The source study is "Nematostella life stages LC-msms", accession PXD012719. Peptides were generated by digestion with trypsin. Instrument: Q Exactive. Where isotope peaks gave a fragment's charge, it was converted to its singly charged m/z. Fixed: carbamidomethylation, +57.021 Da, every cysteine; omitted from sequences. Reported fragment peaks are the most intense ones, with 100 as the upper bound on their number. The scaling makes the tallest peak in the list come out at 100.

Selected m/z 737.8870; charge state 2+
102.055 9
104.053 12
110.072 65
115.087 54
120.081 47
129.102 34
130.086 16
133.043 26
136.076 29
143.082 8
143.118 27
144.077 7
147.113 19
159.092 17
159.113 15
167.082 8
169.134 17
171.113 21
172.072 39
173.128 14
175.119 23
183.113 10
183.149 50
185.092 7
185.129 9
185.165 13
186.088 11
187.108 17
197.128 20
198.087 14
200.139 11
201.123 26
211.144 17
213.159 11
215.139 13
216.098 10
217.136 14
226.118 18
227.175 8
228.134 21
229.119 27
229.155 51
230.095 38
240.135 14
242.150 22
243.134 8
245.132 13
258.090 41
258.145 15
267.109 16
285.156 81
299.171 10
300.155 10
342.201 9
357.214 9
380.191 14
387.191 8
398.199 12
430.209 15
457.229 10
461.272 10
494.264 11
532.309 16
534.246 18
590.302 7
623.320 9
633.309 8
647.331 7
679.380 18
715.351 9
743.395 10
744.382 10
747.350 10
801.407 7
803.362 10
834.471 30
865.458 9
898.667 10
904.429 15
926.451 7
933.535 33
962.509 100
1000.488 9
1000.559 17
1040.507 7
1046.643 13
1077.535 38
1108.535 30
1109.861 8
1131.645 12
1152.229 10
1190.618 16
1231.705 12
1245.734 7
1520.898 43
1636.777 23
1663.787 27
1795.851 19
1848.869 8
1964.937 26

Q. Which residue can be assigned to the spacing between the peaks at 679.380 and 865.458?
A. A residue mass of 186.079, that of tryptophan (W), matches the observed gap of 186.078.

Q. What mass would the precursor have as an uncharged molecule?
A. 1473.759 Da. Working: subtract the proton mass 1.00728 from the m/z, then multiply by 2.

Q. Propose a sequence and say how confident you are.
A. NGLLDPWFAGGVTK (99%)

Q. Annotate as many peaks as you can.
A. {"y1": 147.113, "y5": 461.272, "y6": 532.309, "y7": 679.380, "y8": 865.458, "y9": 962.509, "y10": 1077.535, "y11": 1190.618, "b2": 172.072, "b3": 285.156, "y1-H2O": 129.102, "y1-NH3": 130.086, "a2": 144.077, "AGG internal": 186.088, "GVT-H2O internal": 240.135, "GVT internal": 258.145, "LLD internal": 342.201, "immonium F": 120.081, "immonium W": 159.092}

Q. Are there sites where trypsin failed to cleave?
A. The peptide contains none.

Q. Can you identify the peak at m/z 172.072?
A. The ion observed at m/z 172.072 is b2. It represents the first 2 residues (NG), charge 1+.